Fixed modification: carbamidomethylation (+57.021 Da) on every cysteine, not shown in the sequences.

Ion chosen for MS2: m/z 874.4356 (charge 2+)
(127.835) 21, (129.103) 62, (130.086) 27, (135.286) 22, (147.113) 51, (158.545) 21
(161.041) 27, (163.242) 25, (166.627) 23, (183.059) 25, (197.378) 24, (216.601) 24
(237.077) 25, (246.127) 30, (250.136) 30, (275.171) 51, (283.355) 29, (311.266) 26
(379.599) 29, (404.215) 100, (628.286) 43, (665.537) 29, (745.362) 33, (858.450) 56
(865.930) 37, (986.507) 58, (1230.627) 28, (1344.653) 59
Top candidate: ERVCSLIQSGVDEGAK (very likely, 90%)
Modified residues: only the fixed ones
Molecular formula: C71H122N22O27S
Calculated mass: 1746.8570 Da
Mass error: -0.2 ppm
Observed mass: 1746.857 Da
Matched peaks: y(1)-H2O (129.103), y(1)-NH3 (130.086), y(1) (147.113), y(3) (275.171), y(4) (404.215), b(6) (745.362), b(7) (858.450), precursor-NH3^2+ (865.930), b(8) (986.507), b(12) (1344.653)

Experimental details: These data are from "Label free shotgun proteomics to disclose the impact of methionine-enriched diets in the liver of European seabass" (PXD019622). The sample comes from Dicentrarchus labrax. Sample conditions: material: liver; time: 85 days of feeding. Enzyme: trypsin. Instrument used: Q Exactive.